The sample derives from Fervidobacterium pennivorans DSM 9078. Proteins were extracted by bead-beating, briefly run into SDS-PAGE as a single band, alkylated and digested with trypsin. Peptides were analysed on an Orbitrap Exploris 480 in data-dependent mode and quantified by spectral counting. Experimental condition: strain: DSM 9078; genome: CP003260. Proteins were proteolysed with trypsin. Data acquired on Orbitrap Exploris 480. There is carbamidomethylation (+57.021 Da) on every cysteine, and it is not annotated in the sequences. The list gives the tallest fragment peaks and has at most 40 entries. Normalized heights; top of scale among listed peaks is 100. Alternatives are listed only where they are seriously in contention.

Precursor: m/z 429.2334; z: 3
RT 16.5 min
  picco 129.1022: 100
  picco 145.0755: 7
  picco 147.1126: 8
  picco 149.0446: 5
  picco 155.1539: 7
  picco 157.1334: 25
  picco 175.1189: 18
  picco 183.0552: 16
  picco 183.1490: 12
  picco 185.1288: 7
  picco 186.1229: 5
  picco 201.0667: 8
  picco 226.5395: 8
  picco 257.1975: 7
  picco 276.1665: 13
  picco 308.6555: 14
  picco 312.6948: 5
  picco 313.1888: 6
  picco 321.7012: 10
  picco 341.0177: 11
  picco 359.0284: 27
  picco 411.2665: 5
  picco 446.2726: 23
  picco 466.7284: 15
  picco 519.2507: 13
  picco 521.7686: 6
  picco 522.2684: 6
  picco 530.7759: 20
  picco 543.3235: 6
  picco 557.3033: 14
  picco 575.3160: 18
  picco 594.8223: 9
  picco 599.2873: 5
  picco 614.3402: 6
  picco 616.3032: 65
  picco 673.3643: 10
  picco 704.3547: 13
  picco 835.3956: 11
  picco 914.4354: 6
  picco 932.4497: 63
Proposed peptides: {"VNKNTIPNETR": 0.99}
PTMs: none | Chemical formula: C53H92N18O19 | Precursor mass error: -0.2 ppm | Explained intensity: 22% | Bonds covered: 5 of 10 | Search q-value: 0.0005 | Protein: Serine hydroxymethyltransferase (glyA, H9UAC1) | Location: 340-350 | Taxon: Fervidobacterium pennivorans | Residues the ladder does not order: V1-T5, N8-E9
Fragment annotation: {"175.1189": "y1", "186.1229": "a2", "276.1665": "y2", "308.6555": "y5^2", "519.2507": "y4", "557.3033": "b5", "616.3032": "y5"}